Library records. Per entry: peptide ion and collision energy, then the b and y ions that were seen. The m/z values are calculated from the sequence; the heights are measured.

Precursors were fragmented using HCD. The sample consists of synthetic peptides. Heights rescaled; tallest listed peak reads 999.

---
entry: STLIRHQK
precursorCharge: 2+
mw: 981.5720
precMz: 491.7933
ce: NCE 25
mzs: [418.7405,147.1128,708.4152,397.7534,794.4995,681.4155,568.3314,275.1714,189.0870,571.3562,836.4737,341.2114,412.2303,302.1711]
intensities: [999,929,759,710,506,401,387,353,328,296,273,191,185,116]
label: ["b7^2","y1","b6","y6^2","y6","y5","y4","y2","b2","b5","b7","y5^2","y3","b3"]

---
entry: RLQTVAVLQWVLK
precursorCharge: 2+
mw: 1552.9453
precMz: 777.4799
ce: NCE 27
mzs: [1009.6153,598.3510,1294.7631,260.1969,1195.6946,147.1128,647.8851,881.5567,545.3446,1407.8470,359.2653,669.4042,441.2820]
intensities: [999,783,715,651,443,335,264,239,234,221,168,156,123]
label: ["b9","b10^2","b11","y2","b10","y1","b11^2","b8","y4","b12","y3","b6","b8^2"]

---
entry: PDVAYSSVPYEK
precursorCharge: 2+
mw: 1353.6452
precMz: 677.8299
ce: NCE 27
mzs: [536.2715,213.0870,972.4673,312.1554,809.4039,383.1925,147.1128,1043.5044,1257.5997,1142.5729,722.3719]
intensities: [999,586,574,567,508,420,393,304,212,196,170]
label: ["y4","b2","y8","b3","y7","b4","y1","y9","y11","y10","y6"]

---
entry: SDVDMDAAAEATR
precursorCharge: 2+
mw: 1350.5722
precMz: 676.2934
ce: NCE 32
mzs: [804.3846,1050.4520,689.3577,618.3206,935.4251,547.2834,203.0663,417.1616,347.2037,476.2463,302.1347,175.1190,1149.5205,663.2290]
intensities: [999,966,700,505,466,466,419,358,224,184,174,173,119,69]
label: ["y8","y10","y7","y6","y9","y5","b2","b4","y3","y4","b3","y1","y11","b6"]

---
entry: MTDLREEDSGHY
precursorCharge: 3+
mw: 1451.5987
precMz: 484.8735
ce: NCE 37
mzs: [319.1401,553.2491,661.2864,182.0812,463.1936,610.7626,233.0954,875.3928,578.2205,376.1616,836.3057,992.4068]
intensities: [999,863,422,402,395,290,171,125,114,104,92,85]
label: ["y2","y9^2","y11^2","y1","y4","y10^2","b2","b7","y5","y3","y7","y8"]

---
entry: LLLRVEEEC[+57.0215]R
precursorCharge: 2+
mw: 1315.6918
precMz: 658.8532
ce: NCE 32
mzs: [335.1496,982.5568,821.3458,853.5142,227.1754,175.1190,724.4716,593.2348,464.1922,722.2774,496.3606,1142.5874,545.7691,489.2271,602.3112,340.2595]
intensities: [999,887,458,422,371,359,312,270,261,236,161,123,94,29,26,22]
label: ["y2","b8","y6","b7","b2","y1","b6","y4","y3","y5","b4","b9","y8^2","y7^2","y9^2","b3"]